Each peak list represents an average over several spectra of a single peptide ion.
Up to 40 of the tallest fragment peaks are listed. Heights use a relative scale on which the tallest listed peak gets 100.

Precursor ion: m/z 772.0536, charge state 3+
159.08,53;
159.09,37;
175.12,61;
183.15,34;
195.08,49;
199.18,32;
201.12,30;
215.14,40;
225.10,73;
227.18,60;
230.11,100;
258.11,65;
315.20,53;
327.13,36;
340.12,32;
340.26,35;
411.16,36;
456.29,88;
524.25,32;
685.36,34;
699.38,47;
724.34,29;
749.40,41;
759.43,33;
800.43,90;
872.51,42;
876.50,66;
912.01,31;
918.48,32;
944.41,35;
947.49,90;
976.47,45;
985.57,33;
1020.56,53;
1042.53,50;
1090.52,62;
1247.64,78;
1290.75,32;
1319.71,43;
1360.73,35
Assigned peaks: {"y1": 175.12, "y4": 456.29, "y6": 699.38, "y7": 800.43, "y8": 947.49, "y11": 1247.64, "y12": 1360.73, "y13²⁺": 749.40, "y18²⁺": 1042.53, "Imm-W": 159.09}
Call: TQ[Deamidated]GETLWHISNVFTNEPALR [90%]
Mods: deamidation on Q2; Formula: C103H156N28O33; Share of listed intensity explained: 32%; Protein: Acetylornithine/succinyldiaminopimelate aminotransferase (argD, P18335); Protein positions: 69-88; Order not fixed by the main ion series: T1-Q2, G3-W7, S10-V12, N15-E16, P17-L19

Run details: Material from Escherichia coli was analysed. Tandem mass spectra were obtained by HCD.